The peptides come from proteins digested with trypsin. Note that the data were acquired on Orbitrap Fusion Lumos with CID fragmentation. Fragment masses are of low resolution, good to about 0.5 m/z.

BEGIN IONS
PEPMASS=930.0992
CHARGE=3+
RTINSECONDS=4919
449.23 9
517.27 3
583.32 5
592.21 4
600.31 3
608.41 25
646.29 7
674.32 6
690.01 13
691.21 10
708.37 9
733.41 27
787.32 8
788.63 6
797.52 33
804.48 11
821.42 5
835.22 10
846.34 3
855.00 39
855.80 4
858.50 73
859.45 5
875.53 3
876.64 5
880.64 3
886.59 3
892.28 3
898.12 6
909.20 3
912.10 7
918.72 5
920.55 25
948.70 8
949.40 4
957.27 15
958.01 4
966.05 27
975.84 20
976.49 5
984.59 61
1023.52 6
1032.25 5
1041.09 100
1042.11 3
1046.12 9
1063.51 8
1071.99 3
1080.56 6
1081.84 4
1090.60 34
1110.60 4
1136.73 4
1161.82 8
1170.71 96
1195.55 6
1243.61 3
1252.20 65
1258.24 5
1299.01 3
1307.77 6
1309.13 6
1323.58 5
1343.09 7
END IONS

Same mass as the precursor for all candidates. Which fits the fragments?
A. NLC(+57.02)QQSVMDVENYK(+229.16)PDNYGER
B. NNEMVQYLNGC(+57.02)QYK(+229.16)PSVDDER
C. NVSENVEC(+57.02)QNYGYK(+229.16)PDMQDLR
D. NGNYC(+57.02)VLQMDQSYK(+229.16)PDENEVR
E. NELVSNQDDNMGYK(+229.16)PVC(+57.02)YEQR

NGNYC(+57.02)VLQMDQSYK(+229.16)PDENEVR, candidate D. Tally of matched b and y ions: 2 for A, 3 for B, 3 for C, 27 for D and 3 for E.

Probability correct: 0.99
Fragment matches:
ion	m/z
y4	517.27
y5	646.29
y7	858.50
y9++	690.01
y10++	733.41
y11++	797.52
y12++	855.00
y13++	920.55
y14++	984.59
y15++	1041.09
y16++	1090.60
y17++	1170.71
y18++	1252.20
y18+++	835.22
y19++	1309.13
b4	449.23
b6	708.37
b7	821.42
b8	949.40
b9	1080.56
b10	1195.55
b11	1323.58
b14++	966.05
b17++	1136.73
b19++	1258.24
b20++	1307.77
b5-NH3	592.21
b7-NH3	804.48
b14-H2O++	957.27
y8++ or y13-H2O+++	608.41
y14-H2O++ or y14-NH3++	975.84
y7 isotope	859.45